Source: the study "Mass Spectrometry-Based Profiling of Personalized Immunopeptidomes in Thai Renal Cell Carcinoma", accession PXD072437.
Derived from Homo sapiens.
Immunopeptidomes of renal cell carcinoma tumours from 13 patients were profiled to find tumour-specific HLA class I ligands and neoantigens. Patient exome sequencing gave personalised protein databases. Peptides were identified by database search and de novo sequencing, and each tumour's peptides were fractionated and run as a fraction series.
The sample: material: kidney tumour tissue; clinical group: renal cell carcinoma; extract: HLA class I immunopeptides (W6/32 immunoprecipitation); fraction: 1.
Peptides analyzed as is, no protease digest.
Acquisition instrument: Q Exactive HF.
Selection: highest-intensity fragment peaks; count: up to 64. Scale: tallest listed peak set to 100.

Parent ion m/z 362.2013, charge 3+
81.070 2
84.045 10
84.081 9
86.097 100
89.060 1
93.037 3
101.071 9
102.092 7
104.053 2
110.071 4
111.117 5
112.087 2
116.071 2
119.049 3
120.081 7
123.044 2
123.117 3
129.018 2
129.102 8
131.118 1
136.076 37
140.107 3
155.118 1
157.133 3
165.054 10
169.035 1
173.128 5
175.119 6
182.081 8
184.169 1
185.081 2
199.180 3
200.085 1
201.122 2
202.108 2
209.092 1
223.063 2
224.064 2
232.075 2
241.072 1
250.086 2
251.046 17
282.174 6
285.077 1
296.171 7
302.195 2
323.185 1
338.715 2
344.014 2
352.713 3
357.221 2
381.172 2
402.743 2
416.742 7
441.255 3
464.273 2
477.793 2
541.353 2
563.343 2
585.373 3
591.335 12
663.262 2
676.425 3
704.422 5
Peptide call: VTRPHLQAY
P(correct): 99%
Chemical formula: C49H77N15O13
Calculated mass: 1083.5825 Da
Precursor error: -0.4 ppm
Share of listed intensity explained: 59%
Backbone bonds with an ion: 6 of 8
From protein: Transmembrane protein 161A (TMEM161A, Q9NX61)
Position in protein: 329-337
Species: Homo sapiens
Matched peaks: 84.045 [imm Q-NH3], 86.097 [imm L/I], 101.071 [imm Q], 110.071 [imm H], 112.087 [imm R-NH3], 136.076 [imm Y], 173.128 [a2], 182.081 [y1], 201.122 [b2], 296.171 [b5²⁺], 352.713 [b6²⁺], 357.221 [b3], 381.172 [y3], 416.742 [b7²⁺], 563.343 [a5], 591.335 [b5], 676.425 [a6], 704.422 [b6]